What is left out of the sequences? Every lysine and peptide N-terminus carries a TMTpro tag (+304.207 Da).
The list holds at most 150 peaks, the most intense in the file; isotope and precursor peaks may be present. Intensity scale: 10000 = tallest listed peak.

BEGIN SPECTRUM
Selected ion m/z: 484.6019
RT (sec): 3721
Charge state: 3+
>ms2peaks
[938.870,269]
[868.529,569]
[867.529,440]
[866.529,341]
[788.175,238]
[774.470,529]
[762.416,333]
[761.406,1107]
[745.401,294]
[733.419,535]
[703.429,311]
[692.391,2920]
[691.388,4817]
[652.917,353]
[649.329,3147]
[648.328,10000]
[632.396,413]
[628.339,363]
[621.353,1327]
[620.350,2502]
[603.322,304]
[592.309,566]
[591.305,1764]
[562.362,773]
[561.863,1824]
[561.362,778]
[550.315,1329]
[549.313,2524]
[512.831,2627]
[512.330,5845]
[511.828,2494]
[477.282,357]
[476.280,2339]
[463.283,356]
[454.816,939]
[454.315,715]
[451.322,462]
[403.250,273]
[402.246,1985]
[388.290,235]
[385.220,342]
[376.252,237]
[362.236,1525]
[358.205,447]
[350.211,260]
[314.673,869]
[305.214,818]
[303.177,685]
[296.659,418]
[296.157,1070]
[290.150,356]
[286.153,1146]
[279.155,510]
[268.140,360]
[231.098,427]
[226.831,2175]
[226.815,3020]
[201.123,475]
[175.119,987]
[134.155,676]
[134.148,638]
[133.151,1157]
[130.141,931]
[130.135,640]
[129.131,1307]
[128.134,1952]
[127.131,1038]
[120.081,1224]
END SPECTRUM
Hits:
1. GNDGIAAFVQR (very high, 99%)
PTMs: only the fixed ones
Molecular formula: C57[13C]7H103N17[15N]2O19
Mass error: -1.0 ppm
Matched intensity: 63%
Observed mass: 1450.784 Da
Order not fixed by the main ion series: none
Ions assigned: F immonium (120.081) | reporter (127.131) | reporter (128.134) | reporter (129.131) | reporter (130.135) | reporter (130.141) | reporter (133.151) | reporter (134.148) | reporter (134.155) | y1 (175.119) | y2-NH3 (286.153) | int AAF (290.150) | y2 (303.177) | tag ion (305.214) | b1 (362.236) | y3-NH3 (385.220) | y3 (402.246) | y3 iso1 (403.250) | b2 (476.280) | b2 iso1 (477.282) | y4 (549.313) | y4 iso1 (550.315) | b3 (591.305) | b3 iso1 (592.309) | y5-NH3 (603.322) | y5 (620.350) | y5 iso1 (621.353) | b4 (648.328) | b4 iso1 (649.329) | y6 (691.388) | y6 iso1 (692.391) | a5 (733.419) | b5 (761.406) | b5 iso1 (762.416)

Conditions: Digest: trypsin. The instrument in this experiment was Orbitrap Fusion Lumos.